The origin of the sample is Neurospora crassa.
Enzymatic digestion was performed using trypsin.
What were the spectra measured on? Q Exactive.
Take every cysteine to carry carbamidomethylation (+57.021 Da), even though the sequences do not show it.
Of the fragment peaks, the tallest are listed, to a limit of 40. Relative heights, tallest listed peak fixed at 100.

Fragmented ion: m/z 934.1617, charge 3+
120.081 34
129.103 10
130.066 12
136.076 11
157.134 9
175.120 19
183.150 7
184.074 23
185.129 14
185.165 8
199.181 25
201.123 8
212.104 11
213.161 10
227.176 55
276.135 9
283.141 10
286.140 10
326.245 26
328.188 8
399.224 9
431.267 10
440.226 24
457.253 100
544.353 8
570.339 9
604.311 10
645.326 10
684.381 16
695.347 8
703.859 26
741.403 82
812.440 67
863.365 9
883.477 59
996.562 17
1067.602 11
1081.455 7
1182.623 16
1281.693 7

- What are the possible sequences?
  1. ILVFASGNGSNFQALVDALAAGNIPNAR (prob. 0.99)

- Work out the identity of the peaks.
  120.081 F immonium, 157.134 int AL-CO, 175.120 y1, 185.129 int AL, 185.165 int LV-CO, 199.181 a2, 212.104 int PN, 213.161 int LV, 227.176 b2, 276.135 int FQ, 283.141 int PNA, 286.140 int VDA, 326.245 b3, 328.188 int LVD, 399.224 int ALVD, 431.267 int LVFA, 440.226 y4-NH3, 457.253 y4, 544.353 b5, 570.339 y5, 684.381 y6, 741.403 y7, 812.440 y8, 883.477 y9, 996.562 y10, 1067.602 y11, 1182.623 y12, 1281.693 y13

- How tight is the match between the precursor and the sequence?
  Calc. m/z 934.1629, error -1.3 ppm.